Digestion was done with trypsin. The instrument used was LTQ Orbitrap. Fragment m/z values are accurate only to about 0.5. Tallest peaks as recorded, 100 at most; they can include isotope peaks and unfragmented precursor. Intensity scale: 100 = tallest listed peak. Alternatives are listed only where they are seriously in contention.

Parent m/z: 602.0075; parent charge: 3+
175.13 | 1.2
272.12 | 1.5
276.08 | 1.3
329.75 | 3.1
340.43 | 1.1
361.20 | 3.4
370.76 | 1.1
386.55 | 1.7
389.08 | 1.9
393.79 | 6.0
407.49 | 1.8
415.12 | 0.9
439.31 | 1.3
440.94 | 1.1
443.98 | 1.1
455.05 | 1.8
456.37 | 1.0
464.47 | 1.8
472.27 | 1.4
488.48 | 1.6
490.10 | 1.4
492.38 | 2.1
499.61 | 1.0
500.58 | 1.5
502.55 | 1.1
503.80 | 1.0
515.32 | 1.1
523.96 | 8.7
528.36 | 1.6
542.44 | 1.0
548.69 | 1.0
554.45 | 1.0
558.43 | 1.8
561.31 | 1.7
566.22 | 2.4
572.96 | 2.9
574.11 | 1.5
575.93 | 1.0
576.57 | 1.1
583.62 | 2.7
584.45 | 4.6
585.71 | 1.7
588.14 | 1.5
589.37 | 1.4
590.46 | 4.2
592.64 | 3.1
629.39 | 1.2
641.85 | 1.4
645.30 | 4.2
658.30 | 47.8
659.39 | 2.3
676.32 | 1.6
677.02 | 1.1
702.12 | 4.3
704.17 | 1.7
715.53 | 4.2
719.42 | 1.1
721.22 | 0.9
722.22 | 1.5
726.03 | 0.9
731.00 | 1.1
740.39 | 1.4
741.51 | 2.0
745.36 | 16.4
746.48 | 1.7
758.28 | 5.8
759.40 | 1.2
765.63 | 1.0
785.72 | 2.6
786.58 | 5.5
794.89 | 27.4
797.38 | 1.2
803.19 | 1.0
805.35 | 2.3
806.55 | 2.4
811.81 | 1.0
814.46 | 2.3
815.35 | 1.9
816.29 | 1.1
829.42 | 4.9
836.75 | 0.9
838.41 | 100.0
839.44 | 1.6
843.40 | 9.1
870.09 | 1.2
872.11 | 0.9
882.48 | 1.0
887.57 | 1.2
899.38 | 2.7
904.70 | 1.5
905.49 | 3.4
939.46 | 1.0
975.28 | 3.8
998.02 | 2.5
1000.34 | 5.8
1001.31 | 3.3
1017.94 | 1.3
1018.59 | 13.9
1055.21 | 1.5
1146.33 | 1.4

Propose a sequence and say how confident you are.
#1 KSVSINEFLKPAEGER [confident, 99%]

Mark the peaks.
361.20 (y3), 658.30 (y6), 329.75 (y6^2), 393.79 (y7^2), 899.38 (y8), 523.96 (y9^2), 645.30 (y11^2), 702.12 (y12^2), 745.36 (y13^2), 794.89 (y14^2), 838.41 (y15^2), 758.28 (b7), 905.49 (b8), 1018.59 (b9), 829.42 (y15-H2O^2), 806.55 (b15-H2O^2), 659.39 (y6 iso1), 759.40 (b7 iso1)

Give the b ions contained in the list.
b7, b8 and b9.

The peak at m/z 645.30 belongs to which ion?
The peak at m/z 645.30 is the ion y11^2, which here means the last 11 residues (NEFLKPAEGER), charge 2+.